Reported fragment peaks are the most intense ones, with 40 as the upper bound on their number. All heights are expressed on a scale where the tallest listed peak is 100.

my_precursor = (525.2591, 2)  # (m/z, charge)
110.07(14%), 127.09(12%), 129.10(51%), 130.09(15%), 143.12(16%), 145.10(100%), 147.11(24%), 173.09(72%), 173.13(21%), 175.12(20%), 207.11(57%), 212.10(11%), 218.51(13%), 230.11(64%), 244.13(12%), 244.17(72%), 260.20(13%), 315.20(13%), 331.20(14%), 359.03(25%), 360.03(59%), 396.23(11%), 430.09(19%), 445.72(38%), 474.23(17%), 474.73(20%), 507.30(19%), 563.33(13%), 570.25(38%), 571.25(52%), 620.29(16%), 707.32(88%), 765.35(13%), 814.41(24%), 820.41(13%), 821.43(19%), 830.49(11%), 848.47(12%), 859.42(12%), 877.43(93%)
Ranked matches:
* TAGLSSSDSPK	99%
Elemental formula: C42H72N12O19
Calculated mass: 1048.5037 Da
Precursor error: -0.0 ppm
Bonds covered: 8 of 10
Observed mass: 1048.504 Da
Order not shown by the fragments: S6-D8
Interpreted peaks: 129.10 (y1-H2O), 130.09 (y1-NH3), 145.10 (a2), 147.11 (y1), 173.09 (b2), 212.10 (b3-H2O), 230.11 (b3), 244.17 (y2), 331.20 (y3), 474.73 (y10++), 620.29 (y6), 707.32 (y7), 820.41 (y8), 859.42 (y9-H2O), 877.43 (y9)

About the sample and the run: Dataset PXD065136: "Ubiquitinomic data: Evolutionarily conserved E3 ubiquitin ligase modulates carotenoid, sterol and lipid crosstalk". Organism(s): Phaffia rhodozyma. Conditions of this sample: strain: CBS 6938; material: cells; time: 12 h culture; extract: K-ε-GG ubiquitin remnant peptide enrichment. The proteins were cleaved with trypsin. Mass spectrometer: Q Exactive HF-X. Fragmentation method: HCD.